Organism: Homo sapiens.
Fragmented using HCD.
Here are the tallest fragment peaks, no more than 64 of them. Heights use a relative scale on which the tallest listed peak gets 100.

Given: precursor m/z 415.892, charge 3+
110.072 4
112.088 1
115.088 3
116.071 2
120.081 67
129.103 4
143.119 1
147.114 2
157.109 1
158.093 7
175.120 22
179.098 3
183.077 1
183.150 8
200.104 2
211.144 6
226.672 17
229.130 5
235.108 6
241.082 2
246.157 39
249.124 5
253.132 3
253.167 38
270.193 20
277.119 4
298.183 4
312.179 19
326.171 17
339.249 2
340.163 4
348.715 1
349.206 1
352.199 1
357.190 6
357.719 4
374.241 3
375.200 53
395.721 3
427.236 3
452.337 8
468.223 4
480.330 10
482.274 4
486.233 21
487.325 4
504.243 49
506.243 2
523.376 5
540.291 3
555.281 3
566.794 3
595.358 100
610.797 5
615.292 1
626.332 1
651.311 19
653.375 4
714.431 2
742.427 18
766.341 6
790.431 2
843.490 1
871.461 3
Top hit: LRPLDFEEAR
Assignment confidence: high, 99%
Modifications: none | Elemental formula: C55H88N16O17 | Bonds covered: 8 of 9 | Protein match: KIF-binding protein (KIFBP, Q96EK5) | Species: Homo sapiens
Fragment matches: {"imm(R-17)": 112.088, "imm(F)": 120.081, "y1-18": 157.109, "y1-17": 158.093, "y1": 175.120, "y3-18^2": 179.098, "int(PL-28)": 183.150, "int(PL)": 211.144, "y2-17": 229.130, "y2": 246.157, "int(FE-28)": 249.124, "b2-17": 253.167, "b2": 270.193, "int(FE)": 277.119, "b5^2": 298.183, "int(PLD)": 326.171, "a3": 339.249, "y3-18": 357.190, "y3": 375.200, "b7-18^2": 427.236, "a4": 452.337, "b4": 480.330, "int(RPLD)": 482.274, "y4-18": 486.233, "y4": 504.243, "y9^2": 566.794, "b5": 595.358, "y5": 651.311, "a6": 714.431, "b6": 742.427, "y6": 766.341}